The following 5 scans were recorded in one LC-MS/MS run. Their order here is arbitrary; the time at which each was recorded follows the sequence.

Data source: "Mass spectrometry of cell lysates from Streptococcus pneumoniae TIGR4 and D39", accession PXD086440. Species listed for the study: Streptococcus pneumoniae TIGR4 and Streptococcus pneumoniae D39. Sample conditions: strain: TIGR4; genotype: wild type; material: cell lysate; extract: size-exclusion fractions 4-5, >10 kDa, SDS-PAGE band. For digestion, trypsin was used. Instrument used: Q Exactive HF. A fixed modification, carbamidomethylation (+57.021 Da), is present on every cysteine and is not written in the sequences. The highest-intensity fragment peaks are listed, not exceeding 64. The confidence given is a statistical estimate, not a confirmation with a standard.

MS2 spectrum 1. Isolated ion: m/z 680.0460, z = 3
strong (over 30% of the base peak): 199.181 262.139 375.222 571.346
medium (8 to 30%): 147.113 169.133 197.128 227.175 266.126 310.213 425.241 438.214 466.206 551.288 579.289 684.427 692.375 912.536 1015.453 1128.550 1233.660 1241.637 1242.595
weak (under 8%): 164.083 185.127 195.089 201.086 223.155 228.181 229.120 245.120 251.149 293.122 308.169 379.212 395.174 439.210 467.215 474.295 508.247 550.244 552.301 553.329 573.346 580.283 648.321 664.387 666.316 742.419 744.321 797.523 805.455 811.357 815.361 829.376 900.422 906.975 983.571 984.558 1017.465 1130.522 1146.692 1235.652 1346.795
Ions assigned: 147.113 (y1 +K) | 262.139 (y2 +D) | 375.222 (y3 +L) | 474.295 (y4 +V) | 571.346 (y5 +P) | 684.427 (y6 +L) | 797.523 (y7 +L) | 912.536 (y8 +D) | 983.571 (y9 +A) | 1233.660 (y11 +SY) | 742.419 (y13^2+ +HI) | 227.175 (b2 +LL) | 692.375 (b7) | 805.455 (b8 +I) | 1241.637 (b12) | 553.329 (y5-18) | 199.181 (a2) | 169.133 (int. PV-28) | 185.127 (int. LA) | 195.089 (int. GH) | 197.128 (int. PV) | 201.086 (int. AE) | 223.155 (int. HI-28) | 229.120 (int. DL) | 251.149 (int. HI) | 266.126 (int. AGH) | 308.169 (int. GHI) | 310.213 (int. LPV) | 425.241 (int. PVLD)
What it could be:
1) LLAEAGHISYADLLPVLDK, probability 0.99
Retention time: 86.0 min

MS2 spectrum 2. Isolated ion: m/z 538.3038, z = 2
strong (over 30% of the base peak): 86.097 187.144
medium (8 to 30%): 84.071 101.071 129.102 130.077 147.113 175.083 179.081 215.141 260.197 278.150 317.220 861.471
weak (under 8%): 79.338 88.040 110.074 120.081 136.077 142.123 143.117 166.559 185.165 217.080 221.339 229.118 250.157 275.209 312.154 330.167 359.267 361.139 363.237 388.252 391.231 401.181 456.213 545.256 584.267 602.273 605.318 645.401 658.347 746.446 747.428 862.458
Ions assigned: 147.113 (y1 +K) | 260.197 (y2 +I) | 317.220 (y3 +G) | 388.252 (y4 +A) | 645.401 (y7 +GSL) | 746.446 (y8 +T) | 861.471 (y9 +D) | 215.141 (b2 +TL) | 330.167 (b3 +D) | 129.102 (y1-18) | 312.154 (b3-18) | 187.144 (a2) | 229.118 (int. LD) | 361.139 (int. DTGS) | 86.097 (L/I immonium) | 88.040 (D immonium)
What it could be:
1) TLDTGSLAGIK, probability 0.99
Retention time: 57.4 min

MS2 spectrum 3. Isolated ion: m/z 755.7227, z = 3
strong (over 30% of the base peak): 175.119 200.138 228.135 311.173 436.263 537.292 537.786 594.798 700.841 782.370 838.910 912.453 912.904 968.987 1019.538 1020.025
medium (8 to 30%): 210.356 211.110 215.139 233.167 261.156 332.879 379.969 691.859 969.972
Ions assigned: 175.119 (y1 +R) | 436.263 (y7^2+) | 537.292 (y9^2+ +SD) | 594.798 (y10^2+ +D) | 700.841 (y12^2+ +PD) | 782.370 (y13^2+ +Y) | 838.910 (y14^2+ +L) | 912.453 (y15^2+ +F) | 968.987 (y16^2+ +L) | 228.135 (b2 +NL) | 211.110 (b2-17) | 311.173 (b3-18) | 200.138 (a2) | 215.139 (int. LT)
What it could be:
1) NLTLFLYPDDSDRQGELLR, probability 0.99
Retention time: 81.8 min

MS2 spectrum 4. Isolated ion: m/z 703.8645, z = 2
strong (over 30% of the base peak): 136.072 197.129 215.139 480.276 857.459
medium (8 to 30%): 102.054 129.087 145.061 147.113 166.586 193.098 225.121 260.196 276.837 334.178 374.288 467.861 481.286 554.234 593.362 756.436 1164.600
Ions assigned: 147.113 (y1 +K) | 260.196 (y2 +I) | 480.276 (y4 +GY) | 593.362 (y5 +I) | 756.436 (y6 +Y) | 1164.600 (y10) | 225.121 (b2-18) | 102.054 (a1) | 215.139 (a2) | 145.061 (int. SG) | 334.178 (int. YIG)
What it could be:
1) EISGYTYIGYIK, probability 0.99
Retention time: 69.6 min

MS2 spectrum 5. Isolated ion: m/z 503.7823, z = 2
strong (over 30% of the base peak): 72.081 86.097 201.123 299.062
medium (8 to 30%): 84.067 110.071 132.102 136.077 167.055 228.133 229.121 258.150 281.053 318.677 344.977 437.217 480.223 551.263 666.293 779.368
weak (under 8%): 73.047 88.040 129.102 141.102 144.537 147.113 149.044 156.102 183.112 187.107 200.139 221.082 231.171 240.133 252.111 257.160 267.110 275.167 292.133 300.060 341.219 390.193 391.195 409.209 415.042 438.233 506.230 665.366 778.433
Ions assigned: 147.113 (y1 +K) | 275.167 (y2 +Q) | 438.233 (y3 +Y) | 665.366 (y5 +NL) | 778.433 (y6 +I) | 229.121 (b2 +DI) | 129.102 (y1-18) | 257.160 (y2-18) | 258.150 (y2-17) | 88.040 (a1) | 201.123 (a2) | 200.139 (int. IN-28) | 228.133 (int. IN) | 341.219 (int. IIN) | 391.195 (int. NLY) | 86.097 (L/I immonium) | 136.077 (Y immonium)
What it could be:
1) DIINLYQK, probability 0.98
Retention time: 59.0 min